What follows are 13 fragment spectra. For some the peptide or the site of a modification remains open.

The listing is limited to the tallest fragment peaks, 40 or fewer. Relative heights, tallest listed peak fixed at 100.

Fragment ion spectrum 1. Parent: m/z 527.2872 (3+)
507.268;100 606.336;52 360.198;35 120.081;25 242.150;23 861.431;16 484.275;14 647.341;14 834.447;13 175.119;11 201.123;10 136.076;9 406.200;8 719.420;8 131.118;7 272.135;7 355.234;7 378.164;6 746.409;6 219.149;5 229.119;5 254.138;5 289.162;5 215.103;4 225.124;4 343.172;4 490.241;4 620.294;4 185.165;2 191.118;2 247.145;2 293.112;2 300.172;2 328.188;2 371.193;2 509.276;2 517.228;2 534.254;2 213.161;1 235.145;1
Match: LQLEYVDIVFANR (prob. 99%)
Backbone bonds with an ion: 11 of 12; Organism: Mus musculus; Precursor neutral mass: 1578.840 Da; Residues the ladder does not order: L1-Q2
Ions assigned: 120.081 = imm. F | 136.076 = imm. Y | 175.119 = y(1) | 185.165 = internal IV-CO | 201.123 = internal DI-CO | 213.161 = internal IV | 215.103 = internal VD | 219.149 = internal VF-CO | 225.124 = b(2)-NH3 | 229.119 = internal DI | 242.150 = b(2) | 247.145 = internal VF | 254.138 = y(4) 2+ | 272.135 = y(2)-NH3 | 289.162 = y(2) | 293.112 = internal EY | 328.188 = internal VDI | 343.172 = y(3)-NH3 | 355.234 = b(3) | 360.198 = y(3) | 371.193 = internal QLE | 378.164 = internal YVD | 406.200 = internal LEY | 484.275 = b(4) | 490.241 = y(4)-NH3 | 507.268 = y(4) | 534.254 = internal QLEY | 606.336 = y(5) | 647.341 = b(5) | 719.420 = y(6) | 746.409 = b(6) | 834.447 = y(7) | 861.431 = b(7)

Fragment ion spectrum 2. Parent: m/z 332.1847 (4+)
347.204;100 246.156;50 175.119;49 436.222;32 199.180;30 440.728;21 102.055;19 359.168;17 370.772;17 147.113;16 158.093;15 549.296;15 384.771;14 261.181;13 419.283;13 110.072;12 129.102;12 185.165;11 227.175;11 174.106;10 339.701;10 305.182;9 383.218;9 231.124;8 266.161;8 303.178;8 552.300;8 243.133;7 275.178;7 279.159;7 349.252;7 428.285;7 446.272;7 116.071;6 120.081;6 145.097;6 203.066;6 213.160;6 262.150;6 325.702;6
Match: KHGLLESDVTAR (prob. 99%)
Backbone bonds with an ion: 8 of 11; Organism: Mus musculus; Precursor neutral mass: 1324.710 Da; Residues the ladder does not order: K1-H2, G3-L5
Ions assigned: 102.055 = imm. E | 110.072 = imm. H | 158.093 = y(1)-NH3 | 174.106 = y(3) 2+ | 175.119 = y(1) | 199.180 = internal LL-CO | 203.066 = internal SD | 227.175 = internal LL | 243.133 = internal LE | 246.156 = y(2) | 266.161 = b(2) | 275.178 = b(5) 2+ | 339.701 = b(6) 2+ | 347.204 = y(3) | 383.218 = b(7) 2+ | 440.728 = b(8) 2+ | 446.272 = y(4)

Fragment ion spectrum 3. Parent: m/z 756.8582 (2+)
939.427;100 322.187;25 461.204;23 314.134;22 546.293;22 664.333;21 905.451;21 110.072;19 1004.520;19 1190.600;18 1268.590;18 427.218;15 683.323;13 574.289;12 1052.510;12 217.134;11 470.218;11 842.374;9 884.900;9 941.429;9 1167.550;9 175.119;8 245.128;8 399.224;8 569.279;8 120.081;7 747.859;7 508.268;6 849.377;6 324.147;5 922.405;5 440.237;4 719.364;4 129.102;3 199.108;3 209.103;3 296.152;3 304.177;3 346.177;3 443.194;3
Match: FPTDLPGTDEHQR (prob. 99%)
Backbone bonds with an ion: 9 of 12; Organism: Mus musculus; Precursor neutral mass: 1511.702 Da; Residues the ladder does not order: G7-D9, H11-Q12
Ions assigned: 110.072 = imm. H | 120.081 = imm. F | 175.119 = y(1) | 199.108 = internal PT | 217.134 = a(2) | 245.128 = b(2) | 314.134 = internal PTD | 346.177 = b(3) | 427.218 = internal PTDL | 440.237 = y(3) | 443.194 = b(4)-H2O | 461.204 = b(4) | 470.218 = y(8) 2+ | 546.293 = a(5) | 569.279 = y(4) | 574.289 = b(5) | 683.323 = y(12) 2+ | 747.859 = p-H2O 2+ | 842.374 = y(7) | 922.405 = y(8)-NH3 | 939.427 = y(8) | 1052.510 = y(9) | 1167.550 = y(10) | 1268.590 = y(11)

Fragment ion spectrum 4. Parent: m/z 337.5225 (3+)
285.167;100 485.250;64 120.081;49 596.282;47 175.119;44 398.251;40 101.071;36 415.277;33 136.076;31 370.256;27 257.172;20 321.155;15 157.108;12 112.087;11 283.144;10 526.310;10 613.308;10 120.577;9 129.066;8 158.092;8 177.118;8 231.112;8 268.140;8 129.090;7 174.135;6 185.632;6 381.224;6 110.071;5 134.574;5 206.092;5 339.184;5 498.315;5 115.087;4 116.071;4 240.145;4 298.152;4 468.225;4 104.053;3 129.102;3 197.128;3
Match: RQLQFYR (prob. 95%)
Backbone bonds with an ion: 4 of 6; Organism: Mus musculus; Precursor neutral mass: 1009.546 Da; Residues the ladder does not order: R1-Q2, F5-Y6
Ions assigned: 101.071 = imm. Q | 112.087 = imm. R-NH3 | 120.081 = imm. F | 134.574 = b(2)-NH3 2+ | 136.076 = imm. Y | 157.108 = y(1)-H2O | 158.092 = y(1)-NH3 | 175.119 = y(1) | 257.172 = a(2) | 268.140 = b(2)-NH3 | 285.167 = b(2) | 321.155 = y(2)-NH3 | 370.256 = a(3) | 381.224 = b(3)-NH3 | 398.251 = b(3) | 468.225 = y(3)-NH3 | 485.250 = y(3) | 498.315 = a(4) | 526.310 = b(4) | 596.282 = y(4)-NH3 | 613.308 = y(4)

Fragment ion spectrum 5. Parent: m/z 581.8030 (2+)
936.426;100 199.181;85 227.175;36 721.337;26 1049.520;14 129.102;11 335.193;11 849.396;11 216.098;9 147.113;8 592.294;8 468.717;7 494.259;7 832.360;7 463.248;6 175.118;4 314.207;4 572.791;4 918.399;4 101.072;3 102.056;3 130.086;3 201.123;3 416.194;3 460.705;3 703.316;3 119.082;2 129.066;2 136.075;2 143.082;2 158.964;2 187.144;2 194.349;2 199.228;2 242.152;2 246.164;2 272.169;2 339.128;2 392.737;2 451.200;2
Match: LLSQEEQTSK (prob. 99%)
Backbone bonds with an ion: 8 of 9; Organism: Mus musculus; Precursor neutral mass: 1161.591 Da; Residues the ladder does not order: T8-S9
Ions assigned: 101.072 = imm. Q | 102.056 = imm. E | 129.102 = y(1)-H2O | 130.086 = y(1)-NH3 | 147.113 = y(1) | 199.181 = a(2) | 201.123 = internal LS | 216.098 = internal SQ | 227.175 = b(2) | 314.207 = b(3) | 335.193 = y(3) | 416.194 = y(7)-H2O 2+ | 463.248 = y(4) | 468.717 = y(8) 2+ | 572.791 = p-H2O 2+ | 592.294 = y(5) | 721.337 = y(6) | 849.396 = y(7) | 936.426 = y(8) | 1049.520 = y(9)

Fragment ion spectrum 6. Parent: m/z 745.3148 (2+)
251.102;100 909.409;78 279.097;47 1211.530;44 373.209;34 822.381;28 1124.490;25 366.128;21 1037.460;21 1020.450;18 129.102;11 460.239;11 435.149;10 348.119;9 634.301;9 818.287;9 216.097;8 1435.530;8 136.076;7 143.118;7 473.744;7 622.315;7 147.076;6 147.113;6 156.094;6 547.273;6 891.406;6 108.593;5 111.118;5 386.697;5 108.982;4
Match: DYSSQSSTSSSPEK (prob. 99%)
Backbone bonds with an ion: 10 of 13; Organism: Mus musculus; Precursor neutral mass: 1488.615 Da; Residues the ladder does not order: D1-Y2, S7-T8, P12-E13
Ions assigned: 129.102 = y(1)-H2O | 136.076 = imm. Y | 147.113 = y(1) | 216.097 = internal SQ | 251.102 = a(2) | 279.097 = b(2) | 348.119 = b(3)-H2O | 366.128 = b(3) | 373.209 = y(3) | 435.149 = b(4)-H2O | 460.239 = y(4) | 547.273 = y(5) | 634.301 = y(6) | 822.381 = y(8) | 891.406 = y(9)-H2O | 909.409 = y(9) | 1020.450 = y(10)-NH3 | 1037.460 = y(10) | 1124.490 = y(11) | 1211.530 = y(12)

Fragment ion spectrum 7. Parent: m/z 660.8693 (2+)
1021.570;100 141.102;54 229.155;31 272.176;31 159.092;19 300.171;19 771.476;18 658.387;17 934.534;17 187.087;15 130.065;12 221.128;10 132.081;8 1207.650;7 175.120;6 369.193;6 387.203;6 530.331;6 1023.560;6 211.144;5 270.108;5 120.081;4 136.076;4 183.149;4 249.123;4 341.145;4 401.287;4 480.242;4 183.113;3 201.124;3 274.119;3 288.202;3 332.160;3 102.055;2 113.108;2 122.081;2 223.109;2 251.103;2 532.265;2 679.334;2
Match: LWSYLQELLR (prob. 99%)
Backbone bonds with an ion: 9 of 9; Organism: Mus musculus; Precursor neutral mass: 1319.724 Da; Residues the ladder does not order: none
Ions assigned: 102.055 = imm. E | 136.076 = imm. Y | 159.092 = imm. W | 175.120 = y(1) | 223.109 = internal SY-CO | 251.103 = internal SY | 272.176 = a(2) | 274.119 = internal WS | 288.202 = y(2) | 300.171 = b(2) | 369.193 = b(3)-H2O | 387.203 = b(3) | 401.287 = y(3) | 530.331 = y(4) | 658.387 = y(5) | 771.476 = y(6) | 934.534 = y(7) | 1021.570 = y(8) | 1207.650 = y(9)

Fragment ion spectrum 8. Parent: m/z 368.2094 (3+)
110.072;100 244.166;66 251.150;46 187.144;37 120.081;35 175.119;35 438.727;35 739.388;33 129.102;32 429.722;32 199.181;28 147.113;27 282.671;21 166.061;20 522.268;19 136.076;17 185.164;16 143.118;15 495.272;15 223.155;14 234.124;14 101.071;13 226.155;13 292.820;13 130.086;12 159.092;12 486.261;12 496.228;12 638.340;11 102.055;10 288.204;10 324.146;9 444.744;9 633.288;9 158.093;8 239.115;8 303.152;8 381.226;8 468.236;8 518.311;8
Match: ILHTAWHPK (prob. 98%)
Backbone bonds with an ion: 7 of 8; Organism: Mus musculus; Precursor neutral mass: 1101.606 Da; Residues the ladder does not order: A5-W6
Ions assigned: 110.072 = imm. H | 129.102 = y(1)-H2O | 130.086 = y(1)-NH3 | 147.113 = y(1) | 159.092 = imm. W | 199.181 = a(2) | 223.155 = internal LH-CO | 226.155 = y(2)-H2O | 239.115 = internal HT | 244.166 = y(2) | 251.150 = internal LH | 292.820 = y(7) 3+ | 324.146 = internal WH | 381.226 = y(3) | 429.722 = y(7)-H2O 2+ | 438.727 = y(7) 2+ | 486.261 = y(8)-H2O 2+ | 495.272 = y(8) 2+ | 496.228 = internal HTAW | 518.311 = b(5)-H2O | 638.340 = y(5) | 739.388 = y(6)

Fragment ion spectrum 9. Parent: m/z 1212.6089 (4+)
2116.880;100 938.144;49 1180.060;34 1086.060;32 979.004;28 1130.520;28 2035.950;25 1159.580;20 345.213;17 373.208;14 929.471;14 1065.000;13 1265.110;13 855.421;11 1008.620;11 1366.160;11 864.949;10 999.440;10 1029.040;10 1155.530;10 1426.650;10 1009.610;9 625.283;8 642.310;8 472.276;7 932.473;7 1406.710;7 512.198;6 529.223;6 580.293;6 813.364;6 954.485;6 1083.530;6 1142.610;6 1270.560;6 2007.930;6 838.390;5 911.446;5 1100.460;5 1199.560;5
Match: unknown
Precursor neutral mass: 4846.406 Da

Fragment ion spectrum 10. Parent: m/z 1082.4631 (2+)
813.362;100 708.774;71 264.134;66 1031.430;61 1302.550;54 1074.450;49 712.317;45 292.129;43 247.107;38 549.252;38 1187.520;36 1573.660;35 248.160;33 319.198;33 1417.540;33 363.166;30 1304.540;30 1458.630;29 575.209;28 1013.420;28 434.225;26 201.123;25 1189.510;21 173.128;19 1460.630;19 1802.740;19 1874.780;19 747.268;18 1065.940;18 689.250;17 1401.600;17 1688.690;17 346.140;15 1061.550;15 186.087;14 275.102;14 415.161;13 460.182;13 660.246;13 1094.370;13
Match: unassigned
Precursor neutral mass: 2162.912 Da

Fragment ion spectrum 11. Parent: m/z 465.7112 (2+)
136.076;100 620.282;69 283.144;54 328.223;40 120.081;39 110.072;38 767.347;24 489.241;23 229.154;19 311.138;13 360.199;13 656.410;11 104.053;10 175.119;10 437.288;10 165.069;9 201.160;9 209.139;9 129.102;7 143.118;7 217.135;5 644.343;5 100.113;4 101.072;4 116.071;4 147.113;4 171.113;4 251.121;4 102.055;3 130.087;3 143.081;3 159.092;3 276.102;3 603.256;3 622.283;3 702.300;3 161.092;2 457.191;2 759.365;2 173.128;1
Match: YFMEANR (prob. 90%)
Backbone bonds with an ion: 5 of 6; Organism: Mus musculus; Precursor neutral mass: 929.408 Da; Residues the ladder does not order: A5-N6
Ions assigned: 102.055 = imm. E | 104.053 = imm. M | 120.081 = imm. F | 136.076 = imm. Y | 175.119 = y(1) | 283.144 = a(2) | 311.138 = b(2) | 360.199 = y(3) | 489.241 = y(4) | 603.256 = y(5)-NH3 | 620.282 = y(5) | 767.347 = y(6)

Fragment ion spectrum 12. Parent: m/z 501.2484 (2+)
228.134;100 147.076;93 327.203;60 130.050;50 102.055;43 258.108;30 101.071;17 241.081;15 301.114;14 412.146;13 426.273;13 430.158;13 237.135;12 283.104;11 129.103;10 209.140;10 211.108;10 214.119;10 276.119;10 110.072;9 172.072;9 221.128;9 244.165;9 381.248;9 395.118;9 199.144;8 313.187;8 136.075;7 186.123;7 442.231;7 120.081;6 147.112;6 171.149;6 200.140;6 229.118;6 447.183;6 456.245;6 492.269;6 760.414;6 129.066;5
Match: no reliable match
Precursor neutral mass: 1000.482 Da

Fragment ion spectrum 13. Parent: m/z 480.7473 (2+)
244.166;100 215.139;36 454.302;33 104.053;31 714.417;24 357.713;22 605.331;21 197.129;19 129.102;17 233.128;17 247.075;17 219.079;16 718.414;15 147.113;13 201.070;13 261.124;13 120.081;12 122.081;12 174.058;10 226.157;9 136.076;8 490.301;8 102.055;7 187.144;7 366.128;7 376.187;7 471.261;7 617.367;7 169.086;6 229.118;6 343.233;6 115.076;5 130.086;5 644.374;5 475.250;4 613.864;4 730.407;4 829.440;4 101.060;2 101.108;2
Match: no peptide assigned
Precursor neutral mass: 959.480 Da

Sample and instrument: The sample comes from Mus musculus. Enzymatic digestion was performed using trypsin. Instrument of acquisition: Q Exactive.